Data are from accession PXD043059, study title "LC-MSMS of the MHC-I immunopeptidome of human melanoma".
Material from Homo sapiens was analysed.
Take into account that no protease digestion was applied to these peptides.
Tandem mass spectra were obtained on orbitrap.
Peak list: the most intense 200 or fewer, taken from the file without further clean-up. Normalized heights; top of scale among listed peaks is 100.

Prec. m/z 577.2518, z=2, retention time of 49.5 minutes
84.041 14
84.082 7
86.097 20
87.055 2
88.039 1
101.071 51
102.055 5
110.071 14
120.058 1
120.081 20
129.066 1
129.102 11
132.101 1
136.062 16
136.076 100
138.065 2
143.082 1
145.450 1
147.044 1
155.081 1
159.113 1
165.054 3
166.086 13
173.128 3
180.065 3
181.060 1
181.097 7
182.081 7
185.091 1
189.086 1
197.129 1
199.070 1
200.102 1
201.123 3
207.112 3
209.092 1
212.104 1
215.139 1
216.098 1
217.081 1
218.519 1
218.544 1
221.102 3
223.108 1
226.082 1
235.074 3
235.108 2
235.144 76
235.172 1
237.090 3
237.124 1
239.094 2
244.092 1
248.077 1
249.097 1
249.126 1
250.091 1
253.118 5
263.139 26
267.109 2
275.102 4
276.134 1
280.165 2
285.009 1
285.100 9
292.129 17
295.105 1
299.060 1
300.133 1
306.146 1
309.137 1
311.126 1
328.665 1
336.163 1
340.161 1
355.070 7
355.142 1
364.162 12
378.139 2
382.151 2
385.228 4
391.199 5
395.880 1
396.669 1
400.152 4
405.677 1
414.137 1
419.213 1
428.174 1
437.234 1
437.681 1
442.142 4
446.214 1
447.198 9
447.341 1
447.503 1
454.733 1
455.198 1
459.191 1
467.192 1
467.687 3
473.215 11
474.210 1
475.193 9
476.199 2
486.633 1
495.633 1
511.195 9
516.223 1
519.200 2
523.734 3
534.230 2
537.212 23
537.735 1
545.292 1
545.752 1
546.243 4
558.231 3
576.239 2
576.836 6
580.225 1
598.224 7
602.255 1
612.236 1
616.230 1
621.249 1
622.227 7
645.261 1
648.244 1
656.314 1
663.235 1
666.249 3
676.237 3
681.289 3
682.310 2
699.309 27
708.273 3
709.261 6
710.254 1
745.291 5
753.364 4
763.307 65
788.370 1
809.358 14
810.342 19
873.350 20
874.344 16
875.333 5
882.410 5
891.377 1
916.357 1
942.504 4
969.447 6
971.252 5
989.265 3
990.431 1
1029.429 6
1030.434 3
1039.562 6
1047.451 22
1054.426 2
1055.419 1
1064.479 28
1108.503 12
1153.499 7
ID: VYQPEHM[Oxidation]SF (confidence 99%)
Chemical formula: C52H72N12O16S
Monoisotopic mass: 1152.4910 Da
Protein match: Mitochondrial peptide methionine sulfoxide reductase (MSRA, Q9UJ68)
Taxon: Homo sapiens
Neutral mass: 1152.489 Da
Peak labels:
166.09	y1
253.12	y2
400.15	y3
537.21	y4
666.25	y5
763.31	y6
891.38	y7
1054.43	y8
263.14	b2
391.20	b3
235.11	y2-H2O
473.22	y4-CH4SO
519.20	y4-H2O
602.26	y5-CH4SO
648.24	y5-H2O
699.31	y6-CH4SO
745.29	y6-H2O
873.35	y7-H2O
990.43	y8-CH4SO
235.14	a2
1153.50	precursor
235.07	internal-M[Oxidation]S
249.10	internal-EH-H2O
267.11	internal-EH
285.10	internal-HM[Oxidation]
292.13	internal-YQ
364.16	internal-PEH
511.20	internal-PEHM[Oxidation]
598.22	internal-PEHM[Oxidation]S
101.07	immonium Q
102.06	immonium E
110.07	immonium H
120.08	immonium F
136.08	immonium Y